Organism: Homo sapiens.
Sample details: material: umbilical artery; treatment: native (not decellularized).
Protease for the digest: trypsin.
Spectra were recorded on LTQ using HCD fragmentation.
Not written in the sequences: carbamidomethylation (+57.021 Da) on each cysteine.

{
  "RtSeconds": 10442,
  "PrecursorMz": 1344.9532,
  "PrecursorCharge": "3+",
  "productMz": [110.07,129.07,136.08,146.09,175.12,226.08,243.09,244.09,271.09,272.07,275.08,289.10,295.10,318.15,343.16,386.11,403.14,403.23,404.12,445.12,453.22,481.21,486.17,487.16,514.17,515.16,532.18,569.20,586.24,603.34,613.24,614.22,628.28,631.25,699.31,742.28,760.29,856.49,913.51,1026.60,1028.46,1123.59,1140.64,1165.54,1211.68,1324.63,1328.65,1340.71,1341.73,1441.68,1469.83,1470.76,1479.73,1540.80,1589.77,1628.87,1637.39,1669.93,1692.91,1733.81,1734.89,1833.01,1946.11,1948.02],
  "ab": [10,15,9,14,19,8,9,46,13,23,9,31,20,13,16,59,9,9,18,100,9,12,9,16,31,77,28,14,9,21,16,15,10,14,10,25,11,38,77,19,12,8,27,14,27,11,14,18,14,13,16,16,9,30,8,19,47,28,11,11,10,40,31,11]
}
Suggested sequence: QCNEVEPGYYFATLDHYLYEAEEANLGPGVSIVER 0.90
Modifications: only the fixed ones; Elemental formula: C180H262N44O60S; Monoisotopic mass: 4031.8524 Da; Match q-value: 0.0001; Source protein: Laminin subunit beta-1 (LAMB1, P07942); Protein positions: 539-573; Measured neutral mass: 4031.838 Da; Residues the ladder does not order: Q1-C2, P7-E20, A21-E22, P28-V30, S31-I32, V33-E34
What each peak is:
175.12 y1
403.23 y3
603.34 y5
856.49 y8
913.51 y9
1026.60 y10
1140.64 y11
1211.68 y12
1340.71 y13
1540.80 y15
289.10 b2
403.14 b3
532.18 b4
631.25 b5
760.29 b6
271.09 b2-H2O
272.07 b2-NH3
386.11 b3-NH3
514.17 b4-H2O
515.16 b4-NH3
613.24 b5-H2O
614.22 b5-NH3
742.28 b6-H2O
226.08 internal NE-H2O
244.09 internal NE
275.08 internal CN
318.15 internal PGY
343.16 internal NEV
404.12 internal CNE
481.21 internal PGYY
628.28 internal PGYYF
699.31 internal PGYYFA
110.07 imm H
136.08 imm Y